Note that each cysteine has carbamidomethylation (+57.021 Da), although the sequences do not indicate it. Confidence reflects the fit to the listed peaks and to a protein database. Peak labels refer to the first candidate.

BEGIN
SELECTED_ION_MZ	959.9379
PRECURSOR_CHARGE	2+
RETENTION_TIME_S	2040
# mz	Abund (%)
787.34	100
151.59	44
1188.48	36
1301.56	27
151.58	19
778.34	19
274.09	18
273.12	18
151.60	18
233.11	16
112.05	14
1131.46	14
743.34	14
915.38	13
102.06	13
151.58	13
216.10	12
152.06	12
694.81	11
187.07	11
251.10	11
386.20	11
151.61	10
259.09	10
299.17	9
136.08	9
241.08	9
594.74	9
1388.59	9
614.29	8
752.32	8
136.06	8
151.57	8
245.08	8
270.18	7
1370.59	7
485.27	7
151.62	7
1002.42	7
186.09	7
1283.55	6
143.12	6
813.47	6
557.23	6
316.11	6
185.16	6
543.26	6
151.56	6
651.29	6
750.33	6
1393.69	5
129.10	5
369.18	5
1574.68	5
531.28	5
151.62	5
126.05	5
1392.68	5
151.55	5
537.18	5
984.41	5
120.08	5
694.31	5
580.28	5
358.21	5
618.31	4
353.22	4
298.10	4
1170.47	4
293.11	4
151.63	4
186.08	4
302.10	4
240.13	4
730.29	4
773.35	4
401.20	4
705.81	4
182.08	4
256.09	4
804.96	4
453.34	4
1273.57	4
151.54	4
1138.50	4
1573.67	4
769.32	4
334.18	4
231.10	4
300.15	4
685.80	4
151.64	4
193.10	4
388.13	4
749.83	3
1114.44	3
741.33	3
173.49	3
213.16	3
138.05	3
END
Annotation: 102.06 (E immonium) | 136.08 (Y immonium) | 233.11 (y(2)) | 270.18 (int(GLV)) | 273.12 (int(SQG)) | 299.17 (int(QGL)) | 300.15 (int(EGL)) | 302.10 (int(EGD)) | 386.20 (int(GLSQ)) | 531.28 (y(5)) | 543.26 (b(5)) | 580.28 (int(PGPQAE)) | 614.29 (b(6)) | 618.31 (y(6)) | 743.34 (b(7)) | 915.38 (b(9)) | 984.41 (b(10)-H2O) | 1002.42 (b(10)) | 1114.44 (b(11)-NH3) | 1131.46 (b(11)) | 1170.47 (b(12)-H2O) | 1188.48 (b(12)) | 1273.57 (a(13)) | 1283.55 (b(13)-H2O) | 1301.56 (b(13)) | 1370.59 (b(14)-H2O) | 1388.59 (b(14)) | 1573.67 (b(16)) | 1574.68 (b(16) M+1)
Assignment: YPGPQAEGDSEGLSQGLVD 0.95
Modified residues: none
Elemental formula: C81H123N21O33
Bonds covered: 11 of 18
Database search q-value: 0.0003
Source protein: Chromogranin-A (CHGA, P10645)
Protein's organism: Homo sapiens

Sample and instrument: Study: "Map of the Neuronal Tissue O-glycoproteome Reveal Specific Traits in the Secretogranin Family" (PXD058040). The material is from Homo sapiens. Recorded for this sample: strain: SH-SY5Y; material: conditioned culture medium (secretome); genotype: wild type; medium: serum-free RPMI. Enzyme: trypsin. Instrument: Orbitrap Fusion, HCD.